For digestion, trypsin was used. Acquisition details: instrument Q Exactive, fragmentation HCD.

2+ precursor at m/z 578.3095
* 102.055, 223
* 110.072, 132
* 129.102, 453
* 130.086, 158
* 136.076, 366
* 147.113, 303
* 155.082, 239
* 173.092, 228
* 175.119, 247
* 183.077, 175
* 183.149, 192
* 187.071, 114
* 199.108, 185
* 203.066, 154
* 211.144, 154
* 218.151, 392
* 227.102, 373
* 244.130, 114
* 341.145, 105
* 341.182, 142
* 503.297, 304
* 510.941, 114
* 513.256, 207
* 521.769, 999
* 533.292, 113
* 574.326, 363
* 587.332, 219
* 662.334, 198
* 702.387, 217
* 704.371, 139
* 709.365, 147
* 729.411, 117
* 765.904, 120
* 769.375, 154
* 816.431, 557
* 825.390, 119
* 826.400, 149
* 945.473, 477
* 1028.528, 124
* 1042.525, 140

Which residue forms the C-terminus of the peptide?
Residue: arginine (R).

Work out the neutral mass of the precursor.
Using (m/z − 1.00728) × 2, the mass is 1154.604 Da.

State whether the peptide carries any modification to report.
No, none to report.

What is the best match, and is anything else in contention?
{"LPENQATQVR": "confident, 99%"}

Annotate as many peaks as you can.
102.055  immonium E
155.082  internal AT-H2O
173.092  internal AT
175.119  y1
183.149  a2
199.108  internal PE-CO
211.144  b2
227.102  internal PE
341.145  internal PEN
503.297  y4
513.256  y9-NH3 2+
521.769  y9 2+
574.326  y5
702.387  y6
816.431  y7
945.473  y8
1042.525  y9

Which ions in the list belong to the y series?
y1, y4, y5, y6, y7, y8 and y9.

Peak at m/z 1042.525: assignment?
Ion y9 is the peak at m/z 1042.525: the last 9 residues (PENQATQVR), charge 1+.